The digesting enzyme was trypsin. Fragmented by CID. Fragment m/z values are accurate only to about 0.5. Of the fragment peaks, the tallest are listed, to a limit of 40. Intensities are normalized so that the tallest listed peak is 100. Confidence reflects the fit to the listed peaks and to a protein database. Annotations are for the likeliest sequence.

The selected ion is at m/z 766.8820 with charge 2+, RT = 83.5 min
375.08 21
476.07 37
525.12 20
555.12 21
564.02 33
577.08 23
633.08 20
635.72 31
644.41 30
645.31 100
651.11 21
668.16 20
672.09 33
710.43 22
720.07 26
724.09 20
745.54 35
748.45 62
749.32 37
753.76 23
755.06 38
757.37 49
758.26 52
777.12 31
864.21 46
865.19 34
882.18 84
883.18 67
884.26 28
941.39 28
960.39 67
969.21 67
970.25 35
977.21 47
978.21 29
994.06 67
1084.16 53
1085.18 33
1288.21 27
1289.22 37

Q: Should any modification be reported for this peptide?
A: Negative.

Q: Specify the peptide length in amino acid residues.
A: The peptide has 14 residues.

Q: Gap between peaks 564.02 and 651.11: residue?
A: gap=87.09; residue=serine (S); residue mass=87.03

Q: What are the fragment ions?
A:
525.12 → y5
564.02 → b5
633.08 → b6-H2O
651.11 → b6
672.09 → y6
710.43 → y13++
720.07 → a7
882.18 → y8
969.21 → y9
970.25 → y9 M+1
1084.16 → y10
1085.18 → y10 M+1
1288.21 → y12 or b12-H2O

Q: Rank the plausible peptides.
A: LMGFDSPIFNALAH
Assignment confidence: confident, 99%

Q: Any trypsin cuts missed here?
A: There are none.

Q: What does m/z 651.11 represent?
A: The signal at m/z 651.11 is annotated b6: the first 6 residues (LMGFDS), charge 1+.

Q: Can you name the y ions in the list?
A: y5, y6, y8, y9, y10 and y13.